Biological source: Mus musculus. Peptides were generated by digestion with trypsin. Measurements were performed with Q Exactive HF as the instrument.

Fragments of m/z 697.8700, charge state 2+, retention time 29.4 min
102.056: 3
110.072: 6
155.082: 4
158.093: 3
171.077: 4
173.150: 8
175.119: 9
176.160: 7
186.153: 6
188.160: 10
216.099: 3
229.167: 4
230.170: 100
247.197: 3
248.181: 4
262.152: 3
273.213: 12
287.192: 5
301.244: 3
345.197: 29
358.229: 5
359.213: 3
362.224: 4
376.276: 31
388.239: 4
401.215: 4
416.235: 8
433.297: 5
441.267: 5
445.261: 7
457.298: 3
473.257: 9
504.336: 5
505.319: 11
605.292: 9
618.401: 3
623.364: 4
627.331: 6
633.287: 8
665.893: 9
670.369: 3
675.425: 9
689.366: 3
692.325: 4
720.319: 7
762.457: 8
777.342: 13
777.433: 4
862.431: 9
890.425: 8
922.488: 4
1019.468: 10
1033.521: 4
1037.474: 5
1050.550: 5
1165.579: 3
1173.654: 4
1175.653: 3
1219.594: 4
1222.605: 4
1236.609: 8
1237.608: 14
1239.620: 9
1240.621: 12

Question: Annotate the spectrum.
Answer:
- 376.28: y1
- 505.32: y2
- 618.40: y3
- 675.43: y4
- 762.46: y5
- 922.49: y6
- 1050.55: y7
- 345.20: b1
- 473.26: b2
- 633.29: b3
- 720.32: b4
- 777.34: b5
- 890.43: b6
- 1019.47: b7
- 1033.52: y7-NH3
- 445.26: a2
- 605.29: a3
- 692.33: a4
- 862.43: a6
- 102.06: imm E
- 230.17: intact tag

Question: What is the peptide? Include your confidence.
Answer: (+229.16)-DQC(+57.02)SGLEK(+229.16), 90%

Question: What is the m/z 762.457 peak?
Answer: At m/z 762.457: y5, corresponding to the last 5 residues (SGLEK), charge 1+.

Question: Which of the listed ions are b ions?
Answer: b1, b2, b3, b4, b5, b6 and b7.

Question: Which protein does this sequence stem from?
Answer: RUN and FYVE domain-containing protein 1 (Rufy1, Q8BIJ7), residues 546 to 553.

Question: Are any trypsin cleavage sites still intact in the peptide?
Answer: The peptide contains none.